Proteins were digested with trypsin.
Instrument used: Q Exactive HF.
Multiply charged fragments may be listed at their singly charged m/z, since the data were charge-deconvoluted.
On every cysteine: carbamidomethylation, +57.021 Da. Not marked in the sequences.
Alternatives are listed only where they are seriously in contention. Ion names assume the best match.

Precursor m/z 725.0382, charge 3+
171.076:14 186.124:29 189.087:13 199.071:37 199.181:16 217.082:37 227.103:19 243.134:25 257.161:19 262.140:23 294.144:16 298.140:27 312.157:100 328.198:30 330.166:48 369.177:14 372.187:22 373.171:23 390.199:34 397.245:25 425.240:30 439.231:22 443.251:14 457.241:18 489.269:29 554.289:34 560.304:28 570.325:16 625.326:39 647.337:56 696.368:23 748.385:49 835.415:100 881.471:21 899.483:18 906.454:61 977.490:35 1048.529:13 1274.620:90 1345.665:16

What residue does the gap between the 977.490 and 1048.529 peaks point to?
The peaks are 71.039 apart, matching alanine (A) with residue mass 71.037.

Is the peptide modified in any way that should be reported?
No, none to report.

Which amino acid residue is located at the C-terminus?
Lysine, written K.

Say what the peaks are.
int(GK) = 186.124, a2 = 189.087, b2-18 = 199.071, b2 = 217.082, int(PE) = 227.103, int(IE) = 243.134, int(AGK) = 257.161, y2 = 262.140, int(APE) = 298.140, b3-18 = 312.157, int(AGKA) = 328.198, b3 = 330.166, int(APEA) = 369.177, y3-18 = 372.187, y3-17 = 373.171, y3 = 390.199, b4-18 = 425.240, b4 = 443.251, y4 = 489.269, y5 = 560.304, y6 = 647.337, y7 = 748.385, y8 = 835.415, b9-18 = 881.471, b9 = 899.483, y9 = 906.454, y10 = 977.490, y11 = 1048.529, y13 = 1274.620, y14 = 1345.665

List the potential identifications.
#1 ESIIEAGKAPEAAASTSAVQDK (prob. 99%)

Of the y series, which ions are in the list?
y2, y3, y4, y5, y6, y7, y8, y9, y10, y11, y13 and y14.